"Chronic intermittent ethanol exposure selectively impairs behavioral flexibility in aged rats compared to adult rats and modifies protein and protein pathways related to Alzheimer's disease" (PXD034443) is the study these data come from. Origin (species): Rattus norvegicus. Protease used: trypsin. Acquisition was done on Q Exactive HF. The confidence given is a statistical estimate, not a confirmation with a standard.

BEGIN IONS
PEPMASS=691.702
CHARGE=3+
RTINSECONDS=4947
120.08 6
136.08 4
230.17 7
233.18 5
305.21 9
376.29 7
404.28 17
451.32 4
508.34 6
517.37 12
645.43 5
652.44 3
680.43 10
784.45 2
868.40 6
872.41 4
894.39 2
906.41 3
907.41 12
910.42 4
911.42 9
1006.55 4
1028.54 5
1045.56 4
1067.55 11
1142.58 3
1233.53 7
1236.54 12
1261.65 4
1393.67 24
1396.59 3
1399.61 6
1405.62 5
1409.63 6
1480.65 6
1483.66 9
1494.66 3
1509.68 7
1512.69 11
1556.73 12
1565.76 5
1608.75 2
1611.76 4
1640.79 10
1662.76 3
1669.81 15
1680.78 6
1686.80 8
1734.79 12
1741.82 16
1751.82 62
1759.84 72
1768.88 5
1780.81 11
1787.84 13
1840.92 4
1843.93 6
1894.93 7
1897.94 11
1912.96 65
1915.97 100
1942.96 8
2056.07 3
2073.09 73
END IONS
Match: [+304.2071]-VLYPNDNFFEGK[+304.2071], carrying a sodium ion in place of a proton (+21.982 Da) at an undetermined site [good]
Precursor neutral mass: 2072.084 Da
Ions assigned:
m/z 451.32: y(1)
m/z 508.34: y(2)
m/z 784.45: y(4)
m/z 1045.56: y(6)
m/z 1393.67: y(9)
m/z 1556.73: y(10)
m/z 1669.81: y(11)
m/z 404.28: b(1)
m/z 517.37: b(2)
m/z 680.43: b(3)
m/z 1028.54: b(6)
m/z 1142.58: b(7)
m/z 1565.76: b(10)
m/z 376.29: a(1)
m/z 652.44: a(3)
m/z 2073.09: parent
m/z 120.08: imm(F)
m/z 136.08: imm(Y)
m/z 305.21: cleaved tag